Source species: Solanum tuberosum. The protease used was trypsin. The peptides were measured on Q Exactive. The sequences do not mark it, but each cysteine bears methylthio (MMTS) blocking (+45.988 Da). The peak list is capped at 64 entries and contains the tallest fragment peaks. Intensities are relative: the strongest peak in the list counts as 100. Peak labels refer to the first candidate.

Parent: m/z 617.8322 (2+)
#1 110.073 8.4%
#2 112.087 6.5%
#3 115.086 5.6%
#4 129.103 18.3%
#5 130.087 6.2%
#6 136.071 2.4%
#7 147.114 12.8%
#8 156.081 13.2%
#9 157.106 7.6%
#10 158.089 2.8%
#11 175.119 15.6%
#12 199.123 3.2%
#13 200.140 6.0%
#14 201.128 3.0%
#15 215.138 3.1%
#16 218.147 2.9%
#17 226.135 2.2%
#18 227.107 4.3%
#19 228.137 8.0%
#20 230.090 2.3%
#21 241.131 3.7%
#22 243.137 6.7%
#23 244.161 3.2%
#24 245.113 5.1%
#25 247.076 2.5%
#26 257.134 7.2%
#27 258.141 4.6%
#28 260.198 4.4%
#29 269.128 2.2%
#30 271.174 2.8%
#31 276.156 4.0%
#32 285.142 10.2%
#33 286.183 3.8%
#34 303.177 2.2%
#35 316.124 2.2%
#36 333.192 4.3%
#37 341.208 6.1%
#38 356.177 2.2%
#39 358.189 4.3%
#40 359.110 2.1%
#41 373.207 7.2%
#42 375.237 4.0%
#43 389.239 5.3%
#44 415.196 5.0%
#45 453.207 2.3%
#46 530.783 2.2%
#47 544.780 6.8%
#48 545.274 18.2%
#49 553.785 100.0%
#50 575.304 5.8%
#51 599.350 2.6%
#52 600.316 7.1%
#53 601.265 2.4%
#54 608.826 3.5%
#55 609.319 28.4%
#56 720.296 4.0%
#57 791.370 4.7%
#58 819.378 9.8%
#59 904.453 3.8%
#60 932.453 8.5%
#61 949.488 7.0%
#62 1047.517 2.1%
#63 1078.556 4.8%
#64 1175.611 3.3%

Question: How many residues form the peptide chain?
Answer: Residue count: 10.

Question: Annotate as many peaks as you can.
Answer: imm R-17 = 112.087; y1-18 = 129.103; y1-17 = 130.087; y1 = 147.114; b2-17 = 269.128; y2-17 = 286.183; b3 = 415.196; y9-18^2+ = 530.783; b9^2+ = 544.780; precursor-18^2+ = 608.826; precursor-17^2+ = 609.319; b6 = 720.296; a7 = 791.370; b7 = 819.378; a8 = 904.453; b8 = 932.453; y9 = 1078.556

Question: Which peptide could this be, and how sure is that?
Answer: REEMSSVLRK [very high, 99%]